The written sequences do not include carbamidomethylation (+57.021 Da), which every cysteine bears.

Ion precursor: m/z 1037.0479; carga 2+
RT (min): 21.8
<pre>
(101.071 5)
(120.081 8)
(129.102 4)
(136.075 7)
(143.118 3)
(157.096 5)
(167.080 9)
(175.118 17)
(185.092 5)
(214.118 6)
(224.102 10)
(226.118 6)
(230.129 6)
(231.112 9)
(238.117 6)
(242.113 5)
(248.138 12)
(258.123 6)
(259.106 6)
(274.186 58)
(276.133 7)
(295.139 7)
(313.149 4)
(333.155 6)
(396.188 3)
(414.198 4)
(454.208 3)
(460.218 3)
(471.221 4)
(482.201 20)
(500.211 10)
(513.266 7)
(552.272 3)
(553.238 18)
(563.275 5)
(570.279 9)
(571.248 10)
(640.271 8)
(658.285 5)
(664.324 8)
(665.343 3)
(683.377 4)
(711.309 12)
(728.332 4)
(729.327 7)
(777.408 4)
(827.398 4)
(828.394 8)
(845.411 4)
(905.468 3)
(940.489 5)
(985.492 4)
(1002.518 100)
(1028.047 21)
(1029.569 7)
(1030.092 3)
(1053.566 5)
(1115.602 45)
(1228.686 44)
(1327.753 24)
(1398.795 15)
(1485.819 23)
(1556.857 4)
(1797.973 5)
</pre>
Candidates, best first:
- QFGPSASAVILPQLTSSDVR | almost certain, 99%
Modified residues: none
Monoisotopic mass: 2072.0902 Da
Mass error: -4.3 ppm
Intensity explained: 76%
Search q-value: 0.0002
Observed mass: 2072.081 Da
Order taken from the database: Q1-F2, P4-S5, S16-D18
Peak identities:
  101.071 a1
  120.081 imm F
  157.096 PS-CO internal
  167.080 PS-H2O internal
  175.118 y1
  185.092 PS internal
  224.102 GPS-H2O internal
  226.118 PQ internal
  242.113 GPS internal
  248.138 a2
  258.123 b2-H2O
  259.106 b2-NH3
  274.186 y2
  276.133 b2
  313.149 GPSA internal
  333.155 b3
  414.198 PSASA internal
  500.211 b5-NH3
  513.266 PSASAV internal
  563.275 y5
  571.248 b6-NH3
  658.285 b7-NH3
  664.324 y6
  728.332 b8-H2O
  777.408 y7
  827.398 b9-H2O
  845.411 b9
  905.468 y8
  940.489 b10-H2O
  985.492 y9-NH3
  1002.518 y9
  1028.047 prec-H2O++
  1053.566 b11-H2O
  1115.602 y10
  1228.686 y11
  1327.753 y12
  1398.795 y13
  1485.819 y14
  1556.857 y15
  1797.973 y18

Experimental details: Proteins were digested with trypsin. Instrument used: Q Exactive HF. Fragmentation used: HCD.